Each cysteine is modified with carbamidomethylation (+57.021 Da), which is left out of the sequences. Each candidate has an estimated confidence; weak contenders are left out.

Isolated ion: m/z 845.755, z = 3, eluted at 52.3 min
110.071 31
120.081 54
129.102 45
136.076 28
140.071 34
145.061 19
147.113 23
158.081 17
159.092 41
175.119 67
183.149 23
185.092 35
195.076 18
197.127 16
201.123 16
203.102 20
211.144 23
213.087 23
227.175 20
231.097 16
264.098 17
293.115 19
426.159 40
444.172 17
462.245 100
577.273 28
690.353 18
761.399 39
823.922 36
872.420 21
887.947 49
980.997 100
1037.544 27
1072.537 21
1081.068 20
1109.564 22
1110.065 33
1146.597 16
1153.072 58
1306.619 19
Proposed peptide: ETSGSIWQARICGSLQALDTWR (near certain)
Mods: only the fixed ones
Matched intensity: 65%
Precursor neutral mass: 2534.243 Da
Annotated peaks:
y1 175.119
y3 462.245
y4 577.273
y5 690.353
y6 761.399
y10 1146.597
y11 1306.619
y14++ 823.922
y16++ 980.997
y17++ 1037.544
y18++ 1081.068
y19++ 1109.564
y20++ 1153.072
b2 231.097
b16++ 887.947
y7-NH3 872.420
y9-NH3 1072.537
b2-H2O 213.087
b5-H2O 444.172
a2 203.102
SG internal 145.061
SI internal 201.123
W immonium 159.092
y19++ 13C 1110.065

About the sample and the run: Conditions of this sample: run type: standard. Fragmentation by HCD. Source: synthetic peptides.